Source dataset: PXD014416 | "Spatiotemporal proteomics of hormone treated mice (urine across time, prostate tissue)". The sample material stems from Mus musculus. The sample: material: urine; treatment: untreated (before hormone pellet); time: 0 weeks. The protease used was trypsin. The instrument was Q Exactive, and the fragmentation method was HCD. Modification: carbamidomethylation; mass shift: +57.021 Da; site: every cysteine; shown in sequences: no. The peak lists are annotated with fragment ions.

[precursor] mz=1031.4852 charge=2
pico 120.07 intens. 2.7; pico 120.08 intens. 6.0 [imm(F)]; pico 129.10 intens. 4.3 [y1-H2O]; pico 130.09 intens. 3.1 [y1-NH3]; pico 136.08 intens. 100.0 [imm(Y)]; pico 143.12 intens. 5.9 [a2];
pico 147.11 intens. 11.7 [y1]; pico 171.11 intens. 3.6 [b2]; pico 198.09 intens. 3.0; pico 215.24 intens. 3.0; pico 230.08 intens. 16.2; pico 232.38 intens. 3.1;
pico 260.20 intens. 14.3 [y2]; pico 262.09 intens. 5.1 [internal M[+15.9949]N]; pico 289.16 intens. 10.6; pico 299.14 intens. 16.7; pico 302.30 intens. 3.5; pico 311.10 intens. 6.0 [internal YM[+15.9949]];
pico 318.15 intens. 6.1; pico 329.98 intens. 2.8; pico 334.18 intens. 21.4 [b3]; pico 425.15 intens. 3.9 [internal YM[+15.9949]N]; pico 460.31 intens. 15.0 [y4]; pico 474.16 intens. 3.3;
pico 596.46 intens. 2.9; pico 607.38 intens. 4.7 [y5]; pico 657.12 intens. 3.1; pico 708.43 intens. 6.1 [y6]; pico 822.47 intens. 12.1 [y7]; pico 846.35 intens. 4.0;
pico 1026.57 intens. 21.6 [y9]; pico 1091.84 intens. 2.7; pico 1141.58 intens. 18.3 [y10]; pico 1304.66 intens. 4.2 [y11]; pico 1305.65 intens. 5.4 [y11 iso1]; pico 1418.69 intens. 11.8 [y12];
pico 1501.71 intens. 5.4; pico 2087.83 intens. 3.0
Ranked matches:
  GIYYM[+15.9949]NYDGFNTFSILK [0.99]
PTMs: oxidation on M5
Formula: C97H136N20O28S
Calculated monoisotopic mass: 2060.9554 Da
Share of listed intensity explained: 76%
Cleavages seen: 12 of 16
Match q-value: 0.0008
From protein: Major urinary protein 3 (Mup3, P04939)
Species: Mus musculus
Order not shown by the fragments: G1-I2, Y4-M5, G9-F10, S14-I15